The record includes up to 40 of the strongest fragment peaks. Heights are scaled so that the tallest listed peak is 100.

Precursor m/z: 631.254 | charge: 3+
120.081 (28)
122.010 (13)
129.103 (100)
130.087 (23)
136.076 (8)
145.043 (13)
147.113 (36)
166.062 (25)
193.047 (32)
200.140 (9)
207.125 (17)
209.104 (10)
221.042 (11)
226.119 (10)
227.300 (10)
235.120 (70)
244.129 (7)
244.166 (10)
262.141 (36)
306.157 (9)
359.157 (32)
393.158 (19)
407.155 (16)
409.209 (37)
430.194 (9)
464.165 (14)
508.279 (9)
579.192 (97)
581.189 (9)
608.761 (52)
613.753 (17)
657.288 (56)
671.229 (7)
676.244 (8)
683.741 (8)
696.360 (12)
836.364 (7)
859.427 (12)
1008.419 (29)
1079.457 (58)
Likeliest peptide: C(+45.99)AKDDPHAC(+45.99)YSTVFDK - confident, 99%
Modified residues: methylthio (MMTS) blocking on C1 and methylthio (MMTS) blocking on C9 | Theoretical neutral mass: 1890.7409 Da | Share of listed intensity explained: 88% | Cleavages seen: 12 of 15 | From protein: Albumin (ALB, P02769) | Species: Bos taurus | Cleavage: one end was not made by the enzyme
Peak assignments:
y1: 147.113
y2: 262.141
y3: 409.209
y4: 508.279
y6: 696.360
y7: 859.427
y8: 1008.419
y9: 1079.457
y10^2: 608.761
y11^2: 657.288
y14^2: 836.364
b2: 221.042
b4: 464.165
b5: 579.192
b6: 676.244
b7^2: 407.155
y1-H2O: 129.103
y1-NH3: 130.087
y2-H2O: 244.129
b12-H2O^2: 683.741
a1: 122.010
a2: 193.047
internal AK: 200.140
internal PH-CO: 207.125
internal HA: 209.104
internal PH: 235.120
internal PHA: 306.157
internal KDD: 359.157
internal AKDD: 430.194
immonium F: 120.081
immonium Y: 136.076

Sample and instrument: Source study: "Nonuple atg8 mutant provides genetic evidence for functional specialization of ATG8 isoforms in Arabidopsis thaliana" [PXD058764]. Source organism: Arabidopsis thaliana. Recorded for this sample: strain: Col-0; material: seedlings, 7-day-old; extract: streptavidin pull-down of biotinylated proteins, on-bead trypsin digest. Protease for the digest: trypsin. Instrument and fragmentation method: Orbitrap Exploris 480, HCD.